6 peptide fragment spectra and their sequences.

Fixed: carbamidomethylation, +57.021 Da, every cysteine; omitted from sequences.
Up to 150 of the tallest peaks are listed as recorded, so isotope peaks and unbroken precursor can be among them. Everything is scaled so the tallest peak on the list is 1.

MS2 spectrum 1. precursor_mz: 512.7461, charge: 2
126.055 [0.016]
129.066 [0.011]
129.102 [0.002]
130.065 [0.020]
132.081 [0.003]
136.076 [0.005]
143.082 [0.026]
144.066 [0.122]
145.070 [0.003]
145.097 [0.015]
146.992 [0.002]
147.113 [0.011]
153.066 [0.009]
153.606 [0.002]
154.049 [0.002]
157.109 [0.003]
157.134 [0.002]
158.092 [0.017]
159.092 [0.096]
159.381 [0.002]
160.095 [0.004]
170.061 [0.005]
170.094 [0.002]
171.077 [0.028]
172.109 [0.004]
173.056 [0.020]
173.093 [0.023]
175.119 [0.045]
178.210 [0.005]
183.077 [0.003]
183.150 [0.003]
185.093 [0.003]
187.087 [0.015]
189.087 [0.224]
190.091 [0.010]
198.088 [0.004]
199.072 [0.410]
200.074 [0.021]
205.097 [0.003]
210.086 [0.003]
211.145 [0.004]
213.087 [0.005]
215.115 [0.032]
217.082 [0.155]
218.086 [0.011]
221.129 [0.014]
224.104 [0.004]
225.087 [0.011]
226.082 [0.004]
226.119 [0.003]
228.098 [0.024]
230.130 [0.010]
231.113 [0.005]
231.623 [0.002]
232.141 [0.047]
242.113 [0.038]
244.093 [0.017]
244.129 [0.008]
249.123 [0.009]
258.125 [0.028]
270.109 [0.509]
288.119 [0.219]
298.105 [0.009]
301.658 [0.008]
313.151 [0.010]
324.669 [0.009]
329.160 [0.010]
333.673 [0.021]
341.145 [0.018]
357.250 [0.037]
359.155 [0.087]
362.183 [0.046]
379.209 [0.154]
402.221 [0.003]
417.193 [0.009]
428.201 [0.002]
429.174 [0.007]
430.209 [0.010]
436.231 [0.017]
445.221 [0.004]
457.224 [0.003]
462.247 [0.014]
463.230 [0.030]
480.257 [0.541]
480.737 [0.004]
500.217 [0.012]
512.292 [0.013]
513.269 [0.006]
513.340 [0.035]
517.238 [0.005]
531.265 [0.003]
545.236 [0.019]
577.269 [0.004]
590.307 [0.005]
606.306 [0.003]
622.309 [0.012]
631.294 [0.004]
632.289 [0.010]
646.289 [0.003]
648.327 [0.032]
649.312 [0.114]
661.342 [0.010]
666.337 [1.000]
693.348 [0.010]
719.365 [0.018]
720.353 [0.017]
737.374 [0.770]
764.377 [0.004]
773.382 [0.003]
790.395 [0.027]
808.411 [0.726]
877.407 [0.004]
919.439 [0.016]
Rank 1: DTAAWTFGR (prob. 0.99)
Assigned peaks:
143.08,int. AA
145.10,int. TA-CO
157.11,y(1)-H2O
158.09,y(1)-NH3
159.09,W immonium
160.10,W immonium isotope
173.09,int. TA
175.12,y(1)
189.09,a(2)
190.09,a(2) isotope
199.07,b(2)-H2O
200.07,b(2)-H2O isotope
205.10,int. FG
215.12,y(2)-NH3
217.08,b(2)
218.09,b(2) isotope
221.13,int. TF-CO
226.12,int. TAA-H2O
230.13,int. AW-CO
231.11,int. TF-H2O
232.14,y(2)
244.13,int. TAA
249.12,int. TF
258.13,int. AW
270.11,b(3)-H2O
288.12,b(3)
324.67,y(5)-H2O^2
329.16,int. AAW
333.67,y(5)^2
341.15,b(4)-H2O
359.16,b(4)
362.18,y(3)-NH3
379.21,y(3)
430.21,int. TAAW
462.25,y(4)-H2O
463.23,y(4)-NH3
480.26,y(4)
517.24,a(5)
545.24,b(5)
646.29,b(6)
648.33,y(5)-H2O
649.31,y(5)-NH3
666.34,y(5)
719.37,y(6)-H2O
720.35,y(6)-NH3
737.37,y(6)
790.40,y(7)-H2O
808.41,y(7)

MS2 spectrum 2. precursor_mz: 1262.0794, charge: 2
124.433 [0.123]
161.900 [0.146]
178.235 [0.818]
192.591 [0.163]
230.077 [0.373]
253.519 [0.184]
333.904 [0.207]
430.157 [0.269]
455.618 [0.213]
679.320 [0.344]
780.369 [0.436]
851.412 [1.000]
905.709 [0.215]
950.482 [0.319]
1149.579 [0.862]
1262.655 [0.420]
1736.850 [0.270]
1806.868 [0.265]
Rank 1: NDAEASEAMNDILAQVATNTETSK (prob. 0.90)
Assigned peaks:
230.08,b(2)
430.16,b(4)
679.32,y(6)
780.37,y(7)
851.41,y(8)
950.48,y(9)
1149.58,y(11)
1806.87,y(17)

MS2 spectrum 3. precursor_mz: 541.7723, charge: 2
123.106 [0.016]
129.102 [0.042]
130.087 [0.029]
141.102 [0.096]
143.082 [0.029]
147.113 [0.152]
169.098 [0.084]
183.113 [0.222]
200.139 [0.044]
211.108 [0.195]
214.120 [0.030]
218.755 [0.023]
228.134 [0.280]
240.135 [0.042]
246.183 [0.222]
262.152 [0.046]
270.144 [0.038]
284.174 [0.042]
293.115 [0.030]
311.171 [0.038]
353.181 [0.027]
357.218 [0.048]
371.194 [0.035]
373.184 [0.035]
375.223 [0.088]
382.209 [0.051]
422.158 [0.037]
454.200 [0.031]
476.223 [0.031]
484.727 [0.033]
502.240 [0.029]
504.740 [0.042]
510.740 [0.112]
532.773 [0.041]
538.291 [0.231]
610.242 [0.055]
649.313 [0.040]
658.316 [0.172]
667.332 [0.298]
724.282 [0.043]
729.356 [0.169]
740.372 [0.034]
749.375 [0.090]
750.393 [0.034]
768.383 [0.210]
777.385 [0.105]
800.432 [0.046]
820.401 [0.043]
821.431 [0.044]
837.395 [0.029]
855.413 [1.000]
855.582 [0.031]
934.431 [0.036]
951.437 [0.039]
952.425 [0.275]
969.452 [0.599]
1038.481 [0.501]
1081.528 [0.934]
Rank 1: LNSTEYEVK (prob. 0.99)
Assigned peaks:
129.10,y(1)-H2O
130.09,y(1)-NH3
147.11,y(1)
200.14,a(2)
211.11,b(2)-NH3
228.13,b(2)
246.18,y(2)
293.12,int. EY
357.22,y(3)-H2O
375.22,y(3)
422.16,int. EYE
476.22,y(8)-H2O^2
532.77,p-H2O^2
538.29,y(4)
649.31,y(5)-H2O
667.33,y(5)
768.38,y(6)
837.40,y(7)-H2O
855.41,y(7)
951.44,y(8)-H2O
952.43,y(8)-NH3
969.45,y(8)

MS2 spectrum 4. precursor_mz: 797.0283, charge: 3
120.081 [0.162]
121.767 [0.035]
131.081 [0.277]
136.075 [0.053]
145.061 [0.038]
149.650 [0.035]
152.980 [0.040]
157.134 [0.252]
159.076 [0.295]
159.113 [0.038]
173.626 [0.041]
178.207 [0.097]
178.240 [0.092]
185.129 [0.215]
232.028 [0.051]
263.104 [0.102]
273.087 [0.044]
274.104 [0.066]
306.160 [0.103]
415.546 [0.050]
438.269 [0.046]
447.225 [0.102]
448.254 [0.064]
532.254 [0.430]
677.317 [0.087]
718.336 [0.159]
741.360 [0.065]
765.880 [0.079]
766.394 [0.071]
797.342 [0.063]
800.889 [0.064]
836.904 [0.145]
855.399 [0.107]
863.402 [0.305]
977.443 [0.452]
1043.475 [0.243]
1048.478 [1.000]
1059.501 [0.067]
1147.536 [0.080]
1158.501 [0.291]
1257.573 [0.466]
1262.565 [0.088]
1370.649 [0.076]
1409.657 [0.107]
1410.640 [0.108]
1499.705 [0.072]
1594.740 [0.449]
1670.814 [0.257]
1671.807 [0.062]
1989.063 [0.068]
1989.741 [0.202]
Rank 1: SADGSDSVATQIVDSTHWPEMR (prob. 0.99)
Assigned peaks:
131.08,a(2)
145.06,int. GS
159.08,b(2)
274.10,b(3)
306.16,y(2)
532.25,y(4)
677.32,y(11)-NH3^2
718.34,y(5)
855.40,y(6)
1043.48,y(8)
1158.50,y(9)
1257.57,y(10)
1370.65,y(11)
1670.81,y(14)
1671.81,y(14) isotope

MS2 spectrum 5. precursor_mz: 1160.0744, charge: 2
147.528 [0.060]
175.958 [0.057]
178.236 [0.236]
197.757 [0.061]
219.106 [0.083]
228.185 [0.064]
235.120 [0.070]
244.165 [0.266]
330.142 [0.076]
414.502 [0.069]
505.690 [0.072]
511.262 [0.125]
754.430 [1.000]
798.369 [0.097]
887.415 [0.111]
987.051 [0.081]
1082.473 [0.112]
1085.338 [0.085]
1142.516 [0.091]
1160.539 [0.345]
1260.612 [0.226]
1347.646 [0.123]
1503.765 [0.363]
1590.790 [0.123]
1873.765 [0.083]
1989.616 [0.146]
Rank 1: SNQAGASLSPYLNFDPHYIPK (prob. 0.90)
Assigned peaks:
235.12,int. PH
244.17,y(2)
330.14,b(3)
754.43,y(6)
798.37,b(9)-H2O
1503.77,y(12)
1590.79,y(13)

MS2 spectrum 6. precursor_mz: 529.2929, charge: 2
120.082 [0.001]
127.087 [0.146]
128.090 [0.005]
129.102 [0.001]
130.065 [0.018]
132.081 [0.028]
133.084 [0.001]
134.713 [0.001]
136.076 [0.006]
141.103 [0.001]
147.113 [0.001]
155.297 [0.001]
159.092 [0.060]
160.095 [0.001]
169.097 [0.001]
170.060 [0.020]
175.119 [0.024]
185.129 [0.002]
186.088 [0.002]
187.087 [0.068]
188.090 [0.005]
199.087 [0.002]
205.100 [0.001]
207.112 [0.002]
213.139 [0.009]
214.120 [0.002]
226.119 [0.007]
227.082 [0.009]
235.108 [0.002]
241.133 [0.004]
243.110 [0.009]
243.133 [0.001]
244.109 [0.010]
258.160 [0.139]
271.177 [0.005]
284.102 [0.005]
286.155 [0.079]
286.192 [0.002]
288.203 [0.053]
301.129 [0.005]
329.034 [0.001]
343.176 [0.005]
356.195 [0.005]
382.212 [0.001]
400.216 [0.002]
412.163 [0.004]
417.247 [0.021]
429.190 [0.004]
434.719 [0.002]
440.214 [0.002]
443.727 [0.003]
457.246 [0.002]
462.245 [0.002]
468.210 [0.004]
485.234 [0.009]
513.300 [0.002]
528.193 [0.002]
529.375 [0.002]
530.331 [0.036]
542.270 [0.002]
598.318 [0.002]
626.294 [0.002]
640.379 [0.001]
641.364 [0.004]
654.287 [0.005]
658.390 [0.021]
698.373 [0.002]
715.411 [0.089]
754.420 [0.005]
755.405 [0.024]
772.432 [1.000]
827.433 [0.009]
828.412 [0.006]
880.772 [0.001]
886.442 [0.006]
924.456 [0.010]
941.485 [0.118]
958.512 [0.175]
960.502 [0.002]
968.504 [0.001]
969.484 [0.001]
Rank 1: VWGGQLEIR (prob. 0.99)
Assigned peaks:
159.09,W immonium
160.10,W immonium isotope
175.12,y(1)
186.09,int. GQ
243.11,int. GGQ
243.13,int. LE
244.11,int. WG
258.16,a(2)
271.18,y(2)-NH3
286.16,b(2)
288.20,y(2)
301.13,int. WGG
343.18,b(3)
356.20,int. GGQL
400.22,y(3)-NH3
417.25,y(3)
429.19,int. WGGQ
513.30,y(4)-NH3
640.38,y(5)-H2O
641.36,y(5)-NH3
658.39,y(5)
715.41,y(6)
754.42,y(7)-H2O
755.41,y(7)-NH3
772.43,y(7)
941.49,y(8)-NH3
958.51,y(8)

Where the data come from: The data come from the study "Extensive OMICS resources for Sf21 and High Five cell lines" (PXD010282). The study's record names Spodoptera frugiperda and Trichoplusia ni. Proteolysis was carried out with trypsin. Multiply charged fragments may be listed at their singly charged m/z, since the data were charge-deconvoluted.